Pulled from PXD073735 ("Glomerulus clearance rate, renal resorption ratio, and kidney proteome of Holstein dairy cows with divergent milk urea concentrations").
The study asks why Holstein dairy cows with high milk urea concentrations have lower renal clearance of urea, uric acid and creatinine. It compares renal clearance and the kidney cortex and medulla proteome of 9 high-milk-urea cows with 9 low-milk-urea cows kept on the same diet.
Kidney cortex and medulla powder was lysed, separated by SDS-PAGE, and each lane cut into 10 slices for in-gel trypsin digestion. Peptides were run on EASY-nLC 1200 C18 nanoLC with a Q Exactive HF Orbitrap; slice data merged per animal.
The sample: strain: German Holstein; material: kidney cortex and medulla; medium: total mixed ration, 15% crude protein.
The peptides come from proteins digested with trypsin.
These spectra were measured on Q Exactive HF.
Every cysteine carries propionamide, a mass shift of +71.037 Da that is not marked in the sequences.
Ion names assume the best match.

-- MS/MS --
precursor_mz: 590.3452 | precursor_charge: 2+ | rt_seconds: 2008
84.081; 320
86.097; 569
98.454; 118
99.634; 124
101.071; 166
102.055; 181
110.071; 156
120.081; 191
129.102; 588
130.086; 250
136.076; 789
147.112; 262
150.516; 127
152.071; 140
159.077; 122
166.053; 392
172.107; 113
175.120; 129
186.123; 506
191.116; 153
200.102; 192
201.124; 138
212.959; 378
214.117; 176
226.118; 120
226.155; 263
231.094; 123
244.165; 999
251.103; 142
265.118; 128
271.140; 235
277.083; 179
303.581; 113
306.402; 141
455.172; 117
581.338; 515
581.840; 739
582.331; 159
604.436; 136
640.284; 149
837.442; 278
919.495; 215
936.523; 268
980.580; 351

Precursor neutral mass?
1178.676 Da = 2 × (m/z − 1.00728).

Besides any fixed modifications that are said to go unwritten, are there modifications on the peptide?
No, nothing to report.

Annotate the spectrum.
y2 = 244.165, parent-NH3 2+ = 581.840, y1-H2O = 129.102, immonium L/I = 86.097, parent-H2O 2+ = 581.338, y9 = 980.580, immonium K-NH3 = 84.081, b8 = 837.442, b9 = 936.523, y2-H2O = 226.155, y1 = 147.112, y1-NH3 = 130.086, b3 = 271.140, b9-NH3 = 919.495, b2 = 200.102, immonium E = 102.055, a1 = 101.071, a2 = 172.107

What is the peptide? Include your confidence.
QAALARPEVPK, high

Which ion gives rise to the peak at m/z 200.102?
It is b2 at m/z 200.102: the first 2 residues (QA), charge 1+.